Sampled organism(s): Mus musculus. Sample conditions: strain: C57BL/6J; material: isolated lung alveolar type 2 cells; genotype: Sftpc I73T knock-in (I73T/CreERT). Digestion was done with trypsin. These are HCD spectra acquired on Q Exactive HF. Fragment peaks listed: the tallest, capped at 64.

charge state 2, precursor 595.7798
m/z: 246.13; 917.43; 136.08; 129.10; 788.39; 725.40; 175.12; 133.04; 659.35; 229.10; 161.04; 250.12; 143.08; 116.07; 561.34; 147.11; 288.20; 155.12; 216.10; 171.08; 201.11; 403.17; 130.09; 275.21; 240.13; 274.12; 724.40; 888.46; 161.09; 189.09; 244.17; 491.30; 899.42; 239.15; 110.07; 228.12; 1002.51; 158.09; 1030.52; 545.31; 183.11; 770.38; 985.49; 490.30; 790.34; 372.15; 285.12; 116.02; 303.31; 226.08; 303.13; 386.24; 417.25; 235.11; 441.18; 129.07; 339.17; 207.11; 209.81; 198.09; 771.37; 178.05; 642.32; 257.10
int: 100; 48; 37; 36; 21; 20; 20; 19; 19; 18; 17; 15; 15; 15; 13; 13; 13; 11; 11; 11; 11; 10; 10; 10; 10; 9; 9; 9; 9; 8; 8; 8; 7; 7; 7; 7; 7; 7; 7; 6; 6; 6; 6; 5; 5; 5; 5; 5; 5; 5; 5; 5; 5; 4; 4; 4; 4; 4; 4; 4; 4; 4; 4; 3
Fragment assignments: a1 at 133.04; y1-NH3 at 158.09; y1 at 175.12; a2 at 246.13; b2 at 274.12; y2 at 288.20; internal-ENQ at 372.15; b3 at 403.17; y3 at 417.25; y4 at 545.31; y5-NH3 at 642.32; y5 at 659.35; y6-H2O at 770.38; y6-NH3 at 771.37; y6 at 788.39; y7-H2O at 899.42; y7 at 917.43; y8 at 1030.52
Peptide: C(cam)LEENQELR, probability 0.99
Chemical formula: C47H79N15O19S
Error: +4.5 ppm
Matched intensity: 41%
Bond coverage: 8 of 8
Protein match: NF-kappa-B essential modulator (Ikbkg, O88522)
Order taken from the database: none